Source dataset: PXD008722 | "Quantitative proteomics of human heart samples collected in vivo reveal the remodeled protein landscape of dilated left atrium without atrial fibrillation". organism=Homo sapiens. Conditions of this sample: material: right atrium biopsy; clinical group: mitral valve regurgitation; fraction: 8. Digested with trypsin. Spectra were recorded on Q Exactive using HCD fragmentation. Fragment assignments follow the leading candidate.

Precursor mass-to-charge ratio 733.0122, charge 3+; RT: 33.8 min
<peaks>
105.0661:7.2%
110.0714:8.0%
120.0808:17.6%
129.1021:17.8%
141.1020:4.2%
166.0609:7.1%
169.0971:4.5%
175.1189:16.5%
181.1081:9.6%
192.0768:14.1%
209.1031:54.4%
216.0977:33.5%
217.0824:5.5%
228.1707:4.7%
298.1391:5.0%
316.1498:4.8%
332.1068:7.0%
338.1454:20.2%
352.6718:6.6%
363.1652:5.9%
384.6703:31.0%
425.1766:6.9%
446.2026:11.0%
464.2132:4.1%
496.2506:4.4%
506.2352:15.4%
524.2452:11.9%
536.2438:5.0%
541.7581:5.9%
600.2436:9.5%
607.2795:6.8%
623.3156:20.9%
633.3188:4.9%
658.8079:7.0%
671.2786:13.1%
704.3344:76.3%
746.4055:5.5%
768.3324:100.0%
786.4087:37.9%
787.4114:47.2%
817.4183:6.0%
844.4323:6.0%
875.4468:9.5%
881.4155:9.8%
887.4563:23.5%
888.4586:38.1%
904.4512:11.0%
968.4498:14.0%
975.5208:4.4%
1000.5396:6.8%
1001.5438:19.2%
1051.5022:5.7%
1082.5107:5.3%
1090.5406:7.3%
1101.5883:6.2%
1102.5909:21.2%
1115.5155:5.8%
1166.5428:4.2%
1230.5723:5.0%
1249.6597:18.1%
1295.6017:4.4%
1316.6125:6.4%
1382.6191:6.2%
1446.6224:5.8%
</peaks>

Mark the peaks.
y1 +R 175.1189, y4 +YM[Oxidation]D 600.2436, y5 +A 671.2786, y6 +P 768.3324, y6^2 384.6703, y7 +L 881.4155, y8 +S 968.4498, y9 +F 1115.5155, y12 +SED 1446.6224, b2 +AH 209.1031, b3 +E 338.1454, b4 +S 425.1766, b5 +V 524.2452, b6 +V 623.3156, b10 1082.5107, b10^2 541.7581, b12 +FS 1316.6125, b12^2 658.8079, y4-64 536.2438, y5-64 607.2795, y6-64 704.3344, y6-64^2 352.6718, y7-64 817.4183, y8-64 904.4512, y10-64 1166.5428, y12-64 1382.6191, b5-18 506.2352, a2 181.1081, a5 496.2506, internal PA-28 141.1020, internal PA 169.0971, internal ES 217.0824, internal VK 228.1707, internal ESV-18 298.1391, internal ESV 316.1498, internal SED 332.1068, Imm-H 110.0714, Imm-F 120.0808

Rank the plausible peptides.
AHESVVKSEDFSLPAYM[Oxidation]DR
Match confidence: confident, 99%
Not ruled out: none found
Likely also present: SQFTITPGSEQIR (2+), giving b2 216.0977, b3 363.1652, b4 464.2132, y7 786.4087, y8 887.4563, y9 1000.5396, y10 1101.5883